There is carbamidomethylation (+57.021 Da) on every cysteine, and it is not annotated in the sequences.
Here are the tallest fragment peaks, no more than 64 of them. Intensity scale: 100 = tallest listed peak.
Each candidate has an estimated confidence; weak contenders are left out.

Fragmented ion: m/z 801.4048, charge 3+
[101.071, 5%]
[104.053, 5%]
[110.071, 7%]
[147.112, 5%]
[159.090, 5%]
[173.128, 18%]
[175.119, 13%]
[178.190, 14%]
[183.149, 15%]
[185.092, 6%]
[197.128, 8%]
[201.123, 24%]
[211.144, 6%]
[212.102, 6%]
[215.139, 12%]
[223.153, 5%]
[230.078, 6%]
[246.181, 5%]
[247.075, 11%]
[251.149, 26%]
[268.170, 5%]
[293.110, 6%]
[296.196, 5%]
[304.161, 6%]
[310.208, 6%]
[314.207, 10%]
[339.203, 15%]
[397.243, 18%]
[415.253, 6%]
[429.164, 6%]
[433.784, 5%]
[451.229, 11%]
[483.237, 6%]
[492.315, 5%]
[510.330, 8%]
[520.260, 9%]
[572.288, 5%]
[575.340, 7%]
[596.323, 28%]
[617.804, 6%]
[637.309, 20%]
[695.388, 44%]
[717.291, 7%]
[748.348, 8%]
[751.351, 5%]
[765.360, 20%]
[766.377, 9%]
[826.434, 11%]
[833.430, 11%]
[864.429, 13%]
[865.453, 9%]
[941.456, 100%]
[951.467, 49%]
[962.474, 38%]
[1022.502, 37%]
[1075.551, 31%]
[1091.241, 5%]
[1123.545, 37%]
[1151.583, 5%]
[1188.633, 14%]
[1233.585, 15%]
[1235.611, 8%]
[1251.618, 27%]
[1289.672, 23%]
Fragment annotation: {"175.119": "y1 +R", "304.161": "y2 +E", "451.229": "y3 +F", "637.309": "y4 +W", "765.360": "y5 +Q", "864.429": "y6 +V", "951.467": "y7 +S", "1022.502": "y8 +A", "1123.545": "y9 +T", "1251.618": "y10 +Q", "251.149": "b2 +HL", "483.237": "b4 +MT", "596.323": "b5 +L", "695.388": "b6 +V", "826.434": "b7 +M", "941.456": "b8 +D", "1151.583": "b10 +PL", "748.348": "y5-NH3", "1233.585": "y10-H2O", "223.153": "a2", "183.149": "internal-PL-CO", "197.128": "internal-TL-H2O", "211.144": "internal-PL", "215.139": "internal-TL", "247.075": "internal-MD", "296.196": "internal-TLV-H2O", "314.207": "internal-TLV", "339.203": "internal-PLQ", "101.071": "Q immonium", "104.053": "M immonium", "110.071": "H immonium", "159.090": "W immonium"}
Sequence: HLMTLVMDPLQTASVQWFER - confident, 99%
Chemical formula: C108H168N28O30S2; Error: +0.1 ppm; Intensity explained: 64%; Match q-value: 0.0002; Residues whose order the peaks leave open: H1-L2, M3-T4, P9-L10

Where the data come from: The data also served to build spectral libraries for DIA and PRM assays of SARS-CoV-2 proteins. The protease here was trypsin. Instrument for these spectra: Orbitrap Fusion Lumos.